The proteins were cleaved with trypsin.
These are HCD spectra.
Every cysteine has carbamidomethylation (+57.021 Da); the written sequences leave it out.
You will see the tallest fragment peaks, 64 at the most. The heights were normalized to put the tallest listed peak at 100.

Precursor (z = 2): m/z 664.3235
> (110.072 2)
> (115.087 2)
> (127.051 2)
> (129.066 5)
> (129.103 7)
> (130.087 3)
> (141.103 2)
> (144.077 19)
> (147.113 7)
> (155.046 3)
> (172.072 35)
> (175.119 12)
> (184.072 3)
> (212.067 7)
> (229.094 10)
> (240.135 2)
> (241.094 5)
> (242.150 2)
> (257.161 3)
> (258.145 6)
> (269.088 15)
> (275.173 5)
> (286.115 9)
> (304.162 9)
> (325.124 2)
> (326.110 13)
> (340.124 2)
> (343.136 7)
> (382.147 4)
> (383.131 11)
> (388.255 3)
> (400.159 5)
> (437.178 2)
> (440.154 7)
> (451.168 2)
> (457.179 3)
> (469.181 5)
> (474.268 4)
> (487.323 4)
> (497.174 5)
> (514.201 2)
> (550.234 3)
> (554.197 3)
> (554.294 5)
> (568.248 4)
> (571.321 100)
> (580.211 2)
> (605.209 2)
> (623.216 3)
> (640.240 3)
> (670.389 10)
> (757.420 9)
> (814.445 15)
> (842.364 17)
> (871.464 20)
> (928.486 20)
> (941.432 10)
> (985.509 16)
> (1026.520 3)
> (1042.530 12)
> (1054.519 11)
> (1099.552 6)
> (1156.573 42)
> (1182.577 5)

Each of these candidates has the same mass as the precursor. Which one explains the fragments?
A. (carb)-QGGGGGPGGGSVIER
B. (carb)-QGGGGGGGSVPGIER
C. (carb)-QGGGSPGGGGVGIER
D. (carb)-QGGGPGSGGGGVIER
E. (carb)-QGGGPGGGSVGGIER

Option: B; peptide: (carb)-QGGGGGGGSVPGIER.

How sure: 0.99
Assignments: 571.321 y5, 1156.573 y14, 172.072 b1, 871.464 y9, 928.486 y10, 144.077 a1, 985.509 y11, 269.088 b3-17, 814.445 y8, 326.110 b4-17, 1042.530 y12, 175.119 y1, 383.131 b5-17, 229.094 b2, 670.389 y6, 304.162 y2, 286.115 b3, 757.420 y7, 343.136 b4, 440.154 b6-17, 212.067 b2-17, 1099.552 y13, 400.159 b5, 554.294 y5-17, 497.174 b7-17, 474.268 y4, 382.147 b5-18, 457.179 b6, 554.197 b8-17, 640.240 b9-18, 514.201 b7, 325.124 b4-18